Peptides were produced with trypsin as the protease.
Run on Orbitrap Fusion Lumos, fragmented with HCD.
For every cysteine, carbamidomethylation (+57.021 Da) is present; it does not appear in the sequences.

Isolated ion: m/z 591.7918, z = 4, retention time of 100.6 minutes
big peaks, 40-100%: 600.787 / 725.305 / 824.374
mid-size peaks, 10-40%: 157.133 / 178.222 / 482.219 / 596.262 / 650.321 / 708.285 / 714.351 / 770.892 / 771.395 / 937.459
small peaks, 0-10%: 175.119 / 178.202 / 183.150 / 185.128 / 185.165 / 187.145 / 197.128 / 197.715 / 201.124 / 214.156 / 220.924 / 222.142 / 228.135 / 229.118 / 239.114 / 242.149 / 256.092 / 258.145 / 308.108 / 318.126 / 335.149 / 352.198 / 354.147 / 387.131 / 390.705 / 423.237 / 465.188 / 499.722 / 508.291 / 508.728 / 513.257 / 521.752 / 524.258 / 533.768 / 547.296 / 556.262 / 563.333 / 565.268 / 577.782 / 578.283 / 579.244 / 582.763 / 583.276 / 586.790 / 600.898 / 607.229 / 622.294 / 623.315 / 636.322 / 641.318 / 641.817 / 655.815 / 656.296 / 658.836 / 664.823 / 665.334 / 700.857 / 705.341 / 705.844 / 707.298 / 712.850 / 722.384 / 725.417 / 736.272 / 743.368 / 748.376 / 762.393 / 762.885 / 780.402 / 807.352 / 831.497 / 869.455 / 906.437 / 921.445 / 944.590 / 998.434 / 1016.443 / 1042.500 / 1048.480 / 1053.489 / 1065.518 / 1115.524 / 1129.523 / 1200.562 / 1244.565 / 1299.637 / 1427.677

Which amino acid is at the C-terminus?
R, that is, arginine.

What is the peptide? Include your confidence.
ALSKHQDFDSAVQLVENFCR
P(correct): 99%
Lower-ranked matches: none

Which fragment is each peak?
a2 157.13 | y1 175.12 | b2 185.13 | internal LS 201.12 | internal QL-CO 214.16 | internal VQ 228.14 | internal VE 229.12 | internal QL 242.15 | internal SAV 258.15 | internal FC 308.11 | y2-NH3 318.13 | y2 335.15 | y5-H2O++ 354.15 | b7++ 390.71 | y3-NH3 465.19 | y3 482.22 | b9++ 521.75 | y8-H2O++ 524.26 | b10-H2O++ 556.26 | b10++ 565.27 | y4 596.26 | b11++ 600.79 | b12-H2O++ 641.32 | b12-H2O++ isotope 641.82 | b12++ 650.32 | b13-H2O++ 705.34 | b13-NH3++ 705.84 | y5-H2O 707.30 | y5-NH3 708.29 | b13++ 714.35 | y5 725.31 | b7-H2O 762.39 | b14++ 770.89 | b14++ isotope 771.40 | b7 780.40 | y6-NH3 807.35 | y6 824.37 | y7 937.46 | b9 1042.50 | y8-NH3 1048.48 | y8 1065.52 | b10 1129.52 | b11 1200.56 | b12 1299.64

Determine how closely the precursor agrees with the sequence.
Error in ppm: +2.2 (calculated m/z 591.7905).

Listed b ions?
b2, b7, b9, b10, b11, b12, b13 and b14.

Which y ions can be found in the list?
y1, y2, y3, y4, y5, y6, y7 and y8.